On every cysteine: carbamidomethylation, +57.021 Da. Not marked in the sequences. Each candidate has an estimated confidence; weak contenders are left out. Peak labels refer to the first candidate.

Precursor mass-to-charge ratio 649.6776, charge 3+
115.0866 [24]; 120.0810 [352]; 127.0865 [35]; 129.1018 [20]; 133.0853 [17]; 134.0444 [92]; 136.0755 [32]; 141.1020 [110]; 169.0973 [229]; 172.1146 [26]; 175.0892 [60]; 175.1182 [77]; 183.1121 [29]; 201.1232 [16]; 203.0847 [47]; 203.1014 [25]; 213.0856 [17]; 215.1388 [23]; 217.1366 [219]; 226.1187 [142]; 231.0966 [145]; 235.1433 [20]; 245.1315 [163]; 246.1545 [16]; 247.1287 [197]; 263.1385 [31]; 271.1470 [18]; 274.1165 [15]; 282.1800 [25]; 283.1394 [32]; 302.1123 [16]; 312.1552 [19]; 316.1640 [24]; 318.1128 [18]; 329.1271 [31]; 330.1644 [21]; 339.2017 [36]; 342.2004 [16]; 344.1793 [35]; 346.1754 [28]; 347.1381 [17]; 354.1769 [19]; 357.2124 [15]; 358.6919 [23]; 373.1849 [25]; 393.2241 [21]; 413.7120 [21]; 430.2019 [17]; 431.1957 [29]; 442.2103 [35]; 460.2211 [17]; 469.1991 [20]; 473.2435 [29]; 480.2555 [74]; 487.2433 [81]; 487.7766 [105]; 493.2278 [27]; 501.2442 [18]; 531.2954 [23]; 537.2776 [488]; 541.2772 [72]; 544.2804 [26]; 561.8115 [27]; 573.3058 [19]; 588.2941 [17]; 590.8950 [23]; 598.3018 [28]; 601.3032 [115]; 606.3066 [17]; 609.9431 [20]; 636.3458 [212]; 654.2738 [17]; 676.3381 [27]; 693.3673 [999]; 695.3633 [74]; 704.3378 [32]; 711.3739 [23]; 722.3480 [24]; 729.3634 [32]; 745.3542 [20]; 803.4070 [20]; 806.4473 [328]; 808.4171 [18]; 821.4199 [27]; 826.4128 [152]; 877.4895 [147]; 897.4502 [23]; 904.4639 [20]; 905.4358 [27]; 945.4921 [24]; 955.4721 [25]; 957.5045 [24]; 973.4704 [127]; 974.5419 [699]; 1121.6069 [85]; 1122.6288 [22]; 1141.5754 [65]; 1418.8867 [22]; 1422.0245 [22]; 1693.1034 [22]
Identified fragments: 175.1182 -> y1 +R, 246.1545 -> y2 +A, 393.2241 -> y3 +F, 480.2555 -> y4 +S, 537.2776 -> y5 +G, 636.3458 -> y6 +V, 693.3673 -> y7 +G, 806.4473 -> y8 +I, 877.4895 -> y9 +A, 974.5419 -> y10 +P, 487.7766 -> y10 2+, 1121.6069 -> y11 +F, 245.1315 -> b2 +ML, 473.2435 -> b4 +LD, 544.2804 -> b5 +A, 601.3032 -> b6 +G, 826.4128 -> b8 +PQ, 973.4704 -> b9 +F, 1141.5754 -> b11 +PA, 676.3381 -> y7-NH3, 957.5045 -> y10-NH3, 955.4721 -> b9-H2O, 217.1366 -> a2, 573.3058 -> a6, 945.4921 -> a9, 141.1020 -> int. PA-CO, 169.0973 -> int. PA, 226.1187 -> int. PQ, 282.1800 -> int. PAI, 283.1394 -> int. GPQ, 316.1640 -> int. FPA, 339.2017 -> int. PAIG, 342.2004 -> int. LLD, 354.1769 -> int. AGPQ, 373.1849 -> int. PQF, 541.2772 -> int. PQFPA, 120.0810 -> immonium F
Leading candidate: MLLDAGPQFPAIGVGSFAR, probability 99%
Mods: none; Elemental formula: C89H139N23O24S; Calculated monoisotopic mass: 1946.0084 Da; Error: +1.3 ppm; Explained intensity: 73%; Protein match: Zinc finger protein ZIC 2 (ZIC2, O95409); Residues: 1-19

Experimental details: The sample was prepared from Homo sapiens. Protein cleavage by trypsin. Acquired with HCD fragmentation.